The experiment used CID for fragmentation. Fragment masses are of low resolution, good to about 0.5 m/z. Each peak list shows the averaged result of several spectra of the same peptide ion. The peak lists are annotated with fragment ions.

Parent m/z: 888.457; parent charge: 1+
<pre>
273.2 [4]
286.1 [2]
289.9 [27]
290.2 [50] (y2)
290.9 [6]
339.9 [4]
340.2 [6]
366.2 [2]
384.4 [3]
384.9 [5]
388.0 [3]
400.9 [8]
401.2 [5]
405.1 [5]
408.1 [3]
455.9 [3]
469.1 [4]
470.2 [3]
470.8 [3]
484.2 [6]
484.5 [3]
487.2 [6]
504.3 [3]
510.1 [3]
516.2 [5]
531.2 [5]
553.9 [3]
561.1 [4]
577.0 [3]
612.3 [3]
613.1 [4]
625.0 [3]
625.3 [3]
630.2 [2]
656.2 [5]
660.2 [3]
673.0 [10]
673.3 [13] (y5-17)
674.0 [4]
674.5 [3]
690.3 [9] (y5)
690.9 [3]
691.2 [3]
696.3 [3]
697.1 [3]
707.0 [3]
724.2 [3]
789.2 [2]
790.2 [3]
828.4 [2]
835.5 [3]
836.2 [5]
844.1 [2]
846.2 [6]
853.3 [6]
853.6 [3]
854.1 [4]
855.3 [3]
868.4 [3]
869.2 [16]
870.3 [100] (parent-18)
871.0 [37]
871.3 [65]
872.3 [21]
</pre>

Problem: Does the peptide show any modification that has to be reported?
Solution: Modifications to report: none.

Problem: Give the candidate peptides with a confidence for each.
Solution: VVWVDDR (0.99)

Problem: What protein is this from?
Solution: NADP-specific glutamate dehydrogenase (gdhA, P00370), residues 65 to 71.

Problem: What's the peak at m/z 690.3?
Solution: The signal at m/z 690.3 is annotated y5: the last 5 residues (WVDDR), charge 1+.

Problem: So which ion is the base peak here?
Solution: m/z 870.3 represents parent-18, namely the whole peptide after loss of water.

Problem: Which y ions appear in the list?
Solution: y2 and y5.